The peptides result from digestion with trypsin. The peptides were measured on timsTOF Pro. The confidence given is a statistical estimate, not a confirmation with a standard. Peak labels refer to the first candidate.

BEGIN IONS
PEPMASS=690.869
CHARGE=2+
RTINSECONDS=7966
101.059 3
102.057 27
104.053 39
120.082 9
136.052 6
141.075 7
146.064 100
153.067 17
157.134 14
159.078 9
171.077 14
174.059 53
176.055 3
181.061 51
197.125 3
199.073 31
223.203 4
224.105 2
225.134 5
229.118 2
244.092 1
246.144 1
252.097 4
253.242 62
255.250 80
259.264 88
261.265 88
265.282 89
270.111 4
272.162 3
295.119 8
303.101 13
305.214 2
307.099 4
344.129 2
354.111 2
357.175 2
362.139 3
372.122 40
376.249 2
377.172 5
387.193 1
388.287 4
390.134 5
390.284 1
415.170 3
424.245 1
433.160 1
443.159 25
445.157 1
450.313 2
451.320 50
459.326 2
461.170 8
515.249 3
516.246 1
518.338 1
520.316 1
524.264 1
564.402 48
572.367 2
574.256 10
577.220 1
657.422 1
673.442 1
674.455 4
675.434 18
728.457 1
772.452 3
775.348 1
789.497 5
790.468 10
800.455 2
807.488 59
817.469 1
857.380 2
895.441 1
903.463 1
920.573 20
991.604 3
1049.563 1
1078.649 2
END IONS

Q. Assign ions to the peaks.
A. 104.053 -> imm M, 146.064 -> a1, 159.078 -> int. SA, 174.059 -> b1, 229.118 -> int. LD, 244.092 -> int. DQ, 272.162 -> int. SAL, 303.101 -> b2, 305.214 -> cleaved tag, 357.175 -> int. LDQ, 362.139 -> a3, 372.122 -> b3-H2O, 390.134 -> b3, 443.159 -> b4-H2O, 451.320 -> y1, 461.170 -> b4, 564.402 -> y2, 574.256 -> b5, 674.455 -> y3-H2O, 675.434 -> y3-NH3, 790.468 -> y4-NH3, 807.488 -> y4, 920.573 -> y5, 991.604 -> y6, 1078.649 -> y7

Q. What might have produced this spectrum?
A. (+42.01)-MESALDQLK(+304.21)
Assignment confidence: 99%